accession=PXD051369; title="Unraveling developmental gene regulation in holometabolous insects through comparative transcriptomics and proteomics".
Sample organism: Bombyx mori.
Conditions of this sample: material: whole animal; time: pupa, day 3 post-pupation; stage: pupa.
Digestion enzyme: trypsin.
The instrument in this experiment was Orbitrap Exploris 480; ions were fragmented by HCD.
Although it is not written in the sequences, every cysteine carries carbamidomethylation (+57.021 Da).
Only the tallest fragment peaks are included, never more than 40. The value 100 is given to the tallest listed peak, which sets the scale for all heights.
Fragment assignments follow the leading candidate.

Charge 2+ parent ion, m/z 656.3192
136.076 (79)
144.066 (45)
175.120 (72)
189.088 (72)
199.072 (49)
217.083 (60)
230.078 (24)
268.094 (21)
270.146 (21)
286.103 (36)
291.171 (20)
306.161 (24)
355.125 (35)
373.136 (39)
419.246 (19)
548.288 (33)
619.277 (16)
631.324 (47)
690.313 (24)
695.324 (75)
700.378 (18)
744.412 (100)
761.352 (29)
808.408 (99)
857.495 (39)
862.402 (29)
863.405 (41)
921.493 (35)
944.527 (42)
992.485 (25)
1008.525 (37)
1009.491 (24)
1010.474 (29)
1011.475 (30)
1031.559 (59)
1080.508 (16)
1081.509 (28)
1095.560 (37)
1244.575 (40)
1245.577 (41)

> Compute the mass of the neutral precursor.
1310.624 Da, found by subtracting 1.00728 from the m/z and multiplying the difference by 2.

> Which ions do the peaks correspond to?
175.120 is y1; 306.161 is y2; 419.246 is y3; 548.288 is y4; 695.324 is y5; 808.408 is y6; 921.493 is y7; 1008.525 is y8; 1095.560 is y9; 217.083 is b2; 631.324 is y5-CH4SO; 744.412 is y6-CH4SO; 857.495 is y7-CH4SO; 944.527 is y8-CH4SO; 1031.559 is y9-CH4SO; 199.072 is b2-H2O; 286.103 is b3-H2O; 373.136 is b4-H2O; 189.088 is a2

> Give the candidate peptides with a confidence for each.
DTSSLLM(+15.99)ELMR 99%

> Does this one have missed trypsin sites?
No missed sites.